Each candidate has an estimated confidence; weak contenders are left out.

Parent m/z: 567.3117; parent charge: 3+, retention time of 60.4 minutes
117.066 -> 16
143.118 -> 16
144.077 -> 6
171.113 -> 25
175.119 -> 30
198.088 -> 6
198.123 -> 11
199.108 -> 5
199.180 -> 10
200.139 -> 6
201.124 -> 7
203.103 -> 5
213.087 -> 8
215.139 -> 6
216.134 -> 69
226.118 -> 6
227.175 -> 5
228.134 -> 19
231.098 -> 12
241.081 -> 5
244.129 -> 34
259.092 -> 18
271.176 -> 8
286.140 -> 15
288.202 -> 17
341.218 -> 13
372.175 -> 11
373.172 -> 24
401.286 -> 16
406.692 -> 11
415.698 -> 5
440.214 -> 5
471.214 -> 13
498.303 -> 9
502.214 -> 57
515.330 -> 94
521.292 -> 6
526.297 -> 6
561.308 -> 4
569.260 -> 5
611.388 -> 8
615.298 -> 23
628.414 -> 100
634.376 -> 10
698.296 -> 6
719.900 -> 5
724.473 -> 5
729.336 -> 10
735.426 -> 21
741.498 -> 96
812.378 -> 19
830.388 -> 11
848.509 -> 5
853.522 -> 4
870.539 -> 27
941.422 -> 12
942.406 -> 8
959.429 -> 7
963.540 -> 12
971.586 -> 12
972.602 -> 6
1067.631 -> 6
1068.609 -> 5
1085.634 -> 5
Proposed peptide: [Carbamidomethyl]-SVEELNTELLNLLR
Reliability: moderate, 75%
Neutral mass: 1698.913 Da
Peak annotations: [(117.066, "a1"), (175.119, "y1"), (199.180, "int LL-CO"), (200.139, "int LN-CO"), (203.103, "int TE-CO"), (213.087, "int TE-H2O"), (216.134, "a2"), (226.118, "b2-H2O"), (227.175, "int LL"), (228.134, "int LN"), (231.098, "int TE"), (241.081, "int EE-H2O"), (244.129, "b2"), (259.092, "int EE"), (271.176, "y2-NH3"), (288.202, "y2"), (341.218, "int LLN"), (372.175, "int EEL"), (373.172, "b3"), (401.286, "y3"), (498.303, "y4-NH3"), (502.214, "b4"), (515.330, "y4"), (561.308, "precursor-H2O^3+"), (611.388, "y5-NH3"), (615.298, "b5"), (628.414, "y5"), (719.900, "y12-H2O^2+"), (724.473, "y6-NH3"), (729.336, "b6"), (741.498, "y6"), (812.378, "b7-H2O"), (830.388, "b7"), (870.539, "y7"), (941.422, "b8-H2O"), (942.406, "b8-NH3"), (959.429, "b8"), (971.586, "y8"), (1068.609, "y9-NH3"), (1085.634, "y9")]

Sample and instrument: Experimental condition: method: data-dependent acquisition. enzyme=trypsin. MS2 fragmentation method: HCD.